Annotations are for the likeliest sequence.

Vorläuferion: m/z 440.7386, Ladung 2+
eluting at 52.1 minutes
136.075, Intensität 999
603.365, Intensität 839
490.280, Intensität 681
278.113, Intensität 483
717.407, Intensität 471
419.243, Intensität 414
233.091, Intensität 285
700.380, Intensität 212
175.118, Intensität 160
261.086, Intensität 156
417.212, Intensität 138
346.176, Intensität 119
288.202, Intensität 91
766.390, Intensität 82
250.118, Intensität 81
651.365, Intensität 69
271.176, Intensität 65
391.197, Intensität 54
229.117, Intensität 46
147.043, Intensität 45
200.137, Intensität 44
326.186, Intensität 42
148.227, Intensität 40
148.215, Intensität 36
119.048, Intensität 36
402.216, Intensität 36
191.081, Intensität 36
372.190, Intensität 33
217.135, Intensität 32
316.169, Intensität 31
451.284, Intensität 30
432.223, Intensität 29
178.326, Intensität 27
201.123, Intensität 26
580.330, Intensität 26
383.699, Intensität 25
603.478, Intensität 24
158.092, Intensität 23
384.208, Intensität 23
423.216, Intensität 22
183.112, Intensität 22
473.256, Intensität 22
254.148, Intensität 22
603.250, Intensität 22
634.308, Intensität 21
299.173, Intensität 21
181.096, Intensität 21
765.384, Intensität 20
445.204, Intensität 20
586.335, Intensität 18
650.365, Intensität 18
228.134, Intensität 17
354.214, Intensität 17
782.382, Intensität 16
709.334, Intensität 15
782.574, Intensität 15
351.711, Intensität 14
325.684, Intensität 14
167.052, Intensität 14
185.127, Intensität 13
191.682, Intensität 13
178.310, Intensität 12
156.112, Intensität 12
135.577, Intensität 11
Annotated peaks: y1 175.12; y2 288.20; y3 419.24; y4 490.28; y5 603.37; y6 717.41; b2 278.11; b3 391.20; y1-NH3 158.09; y2-NH3 271.18; y3-NH3 402.22; y4-NH3 473.26; y5-NH3 586.34; y6-NH3 700.38; b2-NH3 261.09; b4-NH3 445.20; a2 250.12; p-NH3 2+ 432.22; internal LA 185.13; internal NL-CO 200.14; internal NL 228.13; internal NLA 299.17; internal LAM 316.17; Y immonium 136.08
Likeliest peptide: YNLAMLR
Est. probability: 99%
Mods: none; Theoretical neutral mass: 879.4637 Da; Mass error: -1.1 ppm; Intensity explained: 76%; Bond coverage: 6 of 6; Observed mass: 879.463 Da

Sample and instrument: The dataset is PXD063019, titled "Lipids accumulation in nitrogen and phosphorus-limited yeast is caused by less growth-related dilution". The study's record names Yarrowia lipolytica and Rhodotorula toruloides. Recorded for this sample: strain: IFO0880; material: cells; method: label-free data-dependent acquisition, Orbitrap Fusion Lumos. The digest was prepared with trypsin. The fragmentation method was HCD.